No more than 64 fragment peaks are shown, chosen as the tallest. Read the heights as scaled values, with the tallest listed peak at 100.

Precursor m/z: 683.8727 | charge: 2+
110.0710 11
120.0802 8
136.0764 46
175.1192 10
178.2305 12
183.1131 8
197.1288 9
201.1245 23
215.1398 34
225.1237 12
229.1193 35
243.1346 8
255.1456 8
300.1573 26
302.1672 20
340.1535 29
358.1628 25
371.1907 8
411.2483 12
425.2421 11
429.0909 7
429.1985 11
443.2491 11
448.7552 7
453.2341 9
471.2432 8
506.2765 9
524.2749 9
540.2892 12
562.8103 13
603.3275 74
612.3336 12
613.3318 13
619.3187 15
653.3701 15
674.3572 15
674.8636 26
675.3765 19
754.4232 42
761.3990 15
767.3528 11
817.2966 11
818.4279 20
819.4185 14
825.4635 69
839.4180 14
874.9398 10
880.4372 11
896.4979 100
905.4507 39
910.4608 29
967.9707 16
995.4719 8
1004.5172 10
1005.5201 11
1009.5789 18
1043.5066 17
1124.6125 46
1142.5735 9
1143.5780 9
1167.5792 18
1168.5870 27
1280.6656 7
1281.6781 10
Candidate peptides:
  EIDIAATLEHVR (99%)
Chemical formula: C59H99N17O20
Error: +4.1 ppm
Share of listed intensity explained: 43%
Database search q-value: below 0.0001
Neutral mass: 1365.731 Da
Order taken from the database: E1-I2, H10-V11
Fragment annotation: 175.1192 y1 | 411.2483 y3 | 540.2892 y4 | 653.3701 y5 | 754.4232 y6 | 825.4635 y7 | 896.4979 y8 | 448.7552 y8++ | 1009.5789 y9 | 1124.6125 y10 | 562.8103 y10++ | 243.1346 b2 | 358.1628 b3 | 471.2432 b4 | 225.1237 b2-H2O | 340.1535 b3-H2O | 453.2341 b4-H2O | 524.2749 b5-H2O | 215.1398 a2 | 443.2491 a4 | 674.8636 precursor-H2O++ | 110.0710 immonium H
Probable second peptide in the scan: LDAAMAGHIYVSGSAPSFPR, 3+, precursor 683.01. Ions: 229.1193 b2 | 300.1573 b3 | 371.1907 b4 | 506.2765 y4 | 603.3275 y5 | 761.3990 y7 | 767.3528 b8 | 880.4372 b9 | 905.4507 y9 | 1004.5172 y10 | 1043.5066 b10 | 1142.5735 b11 | 1167.5792 y11 | 1280.6656 y12

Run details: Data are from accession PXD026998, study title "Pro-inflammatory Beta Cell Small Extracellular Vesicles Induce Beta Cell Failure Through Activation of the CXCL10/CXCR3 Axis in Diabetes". Biological source: Mus musculus. Sample details: strain: MIN6; material: small extracellular vesicles from beta cells. The protein sample was treated with trypsin for digestion. How were the spectra acquired? On Orbitrap Fusion Lumos, using HCD.